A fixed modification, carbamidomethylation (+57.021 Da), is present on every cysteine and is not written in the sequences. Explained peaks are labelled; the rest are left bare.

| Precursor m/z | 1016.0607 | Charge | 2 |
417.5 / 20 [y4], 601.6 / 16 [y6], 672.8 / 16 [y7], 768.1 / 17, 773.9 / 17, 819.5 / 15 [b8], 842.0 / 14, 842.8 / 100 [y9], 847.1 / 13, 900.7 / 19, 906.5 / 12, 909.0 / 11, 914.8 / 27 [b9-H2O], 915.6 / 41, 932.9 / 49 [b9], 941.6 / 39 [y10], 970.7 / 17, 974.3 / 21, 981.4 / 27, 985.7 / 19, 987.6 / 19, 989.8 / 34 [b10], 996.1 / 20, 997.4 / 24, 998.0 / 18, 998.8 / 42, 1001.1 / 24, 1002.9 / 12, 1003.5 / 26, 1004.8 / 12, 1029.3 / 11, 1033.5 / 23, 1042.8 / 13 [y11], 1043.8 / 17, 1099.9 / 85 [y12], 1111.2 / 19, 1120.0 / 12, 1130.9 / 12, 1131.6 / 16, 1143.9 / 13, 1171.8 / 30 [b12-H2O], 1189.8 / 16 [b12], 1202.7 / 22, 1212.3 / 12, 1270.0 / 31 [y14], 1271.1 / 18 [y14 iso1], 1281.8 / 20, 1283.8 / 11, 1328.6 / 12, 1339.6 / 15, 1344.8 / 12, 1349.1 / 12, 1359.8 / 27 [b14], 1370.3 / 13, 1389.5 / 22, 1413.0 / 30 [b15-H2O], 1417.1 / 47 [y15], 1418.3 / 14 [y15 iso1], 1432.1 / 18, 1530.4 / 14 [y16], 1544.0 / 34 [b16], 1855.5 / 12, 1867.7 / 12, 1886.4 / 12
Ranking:
#1 DDTVAIFGLGTVGLAIAQAAK [99%]
Mods: none
Elemental formula: C91H151N23O29
Calculated mass: 2030.1048 Da
Bond coverage: 12 of 20
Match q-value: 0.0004
Measured neutral mass: 2030.107 Da
Residues the ladder does not order: D1-A5, G13-L14, Q18-K21

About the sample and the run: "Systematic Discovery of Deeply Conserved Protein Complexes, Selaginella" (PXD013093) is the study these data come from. Organism: Selaginella moellendorffii. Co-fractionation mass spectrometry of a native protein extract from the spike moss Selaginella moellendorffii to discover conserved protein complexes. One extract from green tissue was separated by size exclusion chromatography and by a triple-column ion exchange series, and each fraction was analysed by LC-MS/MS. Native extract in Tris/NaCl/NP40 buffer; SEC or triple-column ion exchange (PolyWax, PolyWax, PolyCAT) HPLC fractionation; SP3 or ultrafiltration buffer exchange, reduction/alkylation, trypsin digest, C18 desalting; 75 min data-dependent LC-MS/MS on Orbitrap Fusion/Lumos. Conditions of this sample: run type: fraction series; material: green tissue; extract: native protein extract, size exclusion chromatography; fraction: SEC fraction 33. Proteins were subjected to digestion with trypsin. Recorded on Orbitrap Fusion Lumos. MS2 resolution: low (0.5 m/z tolerance).